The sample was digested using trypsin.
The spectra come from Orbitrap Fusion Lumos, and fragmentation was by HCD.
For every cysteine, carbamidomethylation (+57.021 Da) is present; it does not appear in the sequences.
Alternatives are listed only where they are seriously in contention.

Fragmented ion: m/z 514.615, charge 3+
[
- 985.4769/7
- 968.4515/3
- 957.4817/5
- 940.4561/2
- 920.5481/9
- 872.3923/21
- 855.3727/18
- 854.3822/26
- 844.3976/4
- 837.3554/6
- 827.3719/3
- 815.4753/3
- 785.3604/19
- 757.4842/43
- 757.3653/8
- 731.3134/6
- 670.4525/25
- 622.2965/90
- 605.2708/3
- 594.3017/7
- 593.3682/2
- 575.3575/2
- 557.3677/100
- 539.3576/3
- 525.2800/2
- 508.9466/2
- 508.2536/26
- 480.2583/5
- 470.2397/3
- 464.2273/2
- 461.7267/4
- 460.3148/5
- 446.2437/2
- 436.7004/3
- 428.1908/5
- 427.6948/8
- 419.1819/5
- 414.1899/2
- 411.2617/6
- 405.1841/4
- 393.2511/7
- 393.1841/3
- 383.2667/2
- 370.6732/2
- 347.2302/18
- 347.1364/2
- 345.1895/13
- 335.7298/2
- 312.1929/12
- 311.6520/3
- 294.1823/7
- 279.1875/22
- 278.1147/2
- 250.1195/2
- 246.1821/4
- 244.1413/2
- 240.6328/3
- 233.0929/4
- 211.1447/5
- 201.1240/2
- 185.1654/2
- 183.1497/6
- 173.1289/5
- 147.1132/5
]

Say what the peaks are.
147.1132 -> y1, 173.1289 -> int. SL-28, 183.1497 -> int. LP-28, 201.1240 -> int. SL, 211.1447 -> int. LP, 244.1413 -> b2, 246.1821 -> y2, 250.1195 -> int. YN-28, 278.1147 -> int. YN, 279.1875 -> y5^2, 294.1823 -> int. PIT-18, 311.6520 -> b5^2, 312.1929 -> int. PIT, 335.7298 -> y6^2, 345.1895 -> b3, 347.2302 -> y3, 393.1841 -> b6^2, 411.2617 -> int. SLPI, 427.6948 -> b7-18^2, 428.1908 -> b7-17^2, 436.7004 -> b7^2, 460.3148 -> y4, 480.2583 -> a4, 508.2536 -> b4, 508.9466 -> precursor-17^3, 539.3576 -> y5-18, 557.3677 -> y5, 594.3017 -> a5, 605.2708 -> b5-17, 622.2965 -> b5, 670.4525 -> y6, 757.3653 -> a6, 757.4842 -> y7, 785.3604 -> b6, 844.3976 -> a7, 854.3822 -> b7-18, 855.3727 -> b7-17, 872.3923 -> b7, 920.5481 -> y8, 957.4817 -> a8, 968.4515 -> b8-17, 985.4769 -> b8

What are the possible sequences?
1) RSTYNYSLPITVK	firm